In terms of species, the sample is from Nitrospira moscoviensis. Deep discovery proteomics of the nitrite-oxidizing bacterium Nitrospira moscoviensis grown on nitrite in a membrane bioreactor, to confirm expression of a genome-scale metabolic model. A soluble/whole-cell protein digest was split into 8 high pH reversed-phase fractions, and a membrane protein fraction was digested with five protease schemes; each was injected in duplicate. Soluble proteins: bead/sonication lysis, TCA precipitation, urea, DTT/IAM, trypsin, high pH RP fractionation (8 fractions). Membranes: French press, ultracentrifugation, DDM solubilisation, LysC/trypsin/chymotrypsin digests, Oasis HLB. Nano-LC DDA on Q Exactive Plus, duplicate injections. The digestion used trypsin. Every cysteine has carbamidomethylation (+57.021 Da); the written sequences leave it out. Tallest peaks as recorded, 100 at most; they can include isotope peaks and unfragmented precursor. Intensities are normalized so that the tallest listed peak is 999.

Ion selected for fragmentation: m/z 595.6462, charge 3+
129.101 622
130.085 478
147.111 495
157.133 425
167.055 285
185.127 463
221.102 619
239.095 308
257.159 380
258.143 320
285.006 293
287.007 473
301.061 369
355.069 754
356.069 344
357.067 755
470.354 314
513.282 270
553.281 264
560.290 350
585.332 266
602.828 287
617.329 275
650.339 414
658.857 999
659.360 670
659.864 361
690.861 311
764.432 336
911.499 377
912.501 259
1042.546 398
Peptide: IAM(ox)HPSRPNVLFMQK
Confidence in the match: 0.90
Modifications: oxidation on M3; Mass error: -3.2 ppm; Bond coverage: 5 of 14; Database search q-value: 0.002; From protein: Exo-alpha-sialidase (NITMOv2_0447, A0A0K2G7E8); Order not shown by the fragments: I1-A2, M3-H4, P5-V10, F12-Q14
What each peak is: 129.101 (y1-H2O); 130.085 (y1-NH3); 147.111 (y1); 157.133 (a2); 185.127 (b2); 257.159 (y2-H2O); 258.143 (y2-NH3); 553.281 (y4); 560.290 (b10^2+); 650.339 (y11-NH3^2+); 658.857 (y11^2+); 659.360 (y11^2+ iso1); 659.864 (y11^2+ iso2)